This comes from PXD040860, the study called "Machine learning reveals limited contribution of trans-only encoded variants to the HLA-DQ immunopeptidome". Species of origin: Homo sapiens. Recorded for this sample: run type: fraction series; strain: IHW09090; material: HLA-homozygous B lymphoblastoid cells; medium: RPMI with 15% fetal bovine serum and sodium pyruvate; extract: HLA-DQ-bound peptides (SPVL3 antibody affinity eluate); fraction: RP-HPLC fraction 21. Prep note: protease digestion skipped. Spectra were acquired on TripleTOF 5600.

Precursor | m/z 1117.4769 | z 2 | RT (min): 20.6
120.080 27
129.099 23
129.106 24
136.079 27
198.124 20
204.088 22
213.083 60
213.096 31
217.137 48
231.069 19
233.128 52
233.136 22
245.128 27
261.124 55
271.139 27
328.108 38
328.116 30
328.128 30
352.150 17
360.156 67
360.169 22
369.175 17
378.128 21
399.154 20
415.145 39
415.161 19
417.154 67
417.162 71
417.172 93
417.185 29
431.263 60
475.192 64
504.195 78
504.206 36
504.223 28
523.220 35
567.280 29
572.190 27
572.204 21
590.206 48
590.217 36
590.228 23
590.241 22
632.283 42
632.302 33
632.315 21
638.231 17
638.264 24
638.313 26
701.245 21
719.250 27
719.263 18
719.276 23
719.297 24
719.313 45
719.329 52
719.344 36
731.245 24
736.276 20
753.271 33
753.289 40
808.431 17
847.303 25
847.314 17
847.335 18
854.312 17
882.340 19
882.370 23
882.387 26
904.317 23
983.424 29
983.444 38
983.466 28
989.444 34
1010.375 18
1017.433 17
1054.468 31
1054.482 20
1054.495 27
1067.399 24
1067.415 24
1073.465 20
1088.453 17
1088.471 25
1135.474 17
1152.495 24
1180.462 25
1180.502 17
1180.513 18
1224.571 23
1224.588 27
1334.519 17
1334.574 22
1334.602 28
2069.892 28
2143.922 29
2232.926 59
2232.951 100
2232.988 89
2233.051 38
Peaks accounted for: 417.162: y4+ | 504.195: y5+ +S | 632.283: y6+ +K | 719.313: y7+ +S | 882.387: y8+ +Y | 983.424: y9+ +T | 1054.468: y10+ +A | 1224.571: y12+ +GL | 261.124: b2+ +YP | 523.220: b4+ +FD | 753.271: b6+ +DD | 1010.375: b8+ +EQ | 1067.399: b9+ +G | 1180.462: b10+ +L | 399.154: y4-H2O+ | 1334.602: y13-H2O+ | 1334.574: b12-H2O+ | 233.128: a2+ | 328.116: int(PDD) | 352.150: int(TYS) | 360.156: int(PFD) | 378.128: int(FDD) | 415.145: int(SPDD) | 590.206: int(PFDDD) | 719.250: int(PFDDDE) | 120.080: Imm-F
Assignment: YPFDDDEQGLATYSKSPDDA [99%]
Theoretical neutral mass: 2232.9335 Da
Matched intensity: 29%
Bond coverage: 12 of 19
Source protein: Carboxypeptidase D (CPD, O75976)
Residues: 679-698
Species: Homo sapiens
Neutral mass: 2232.939 Da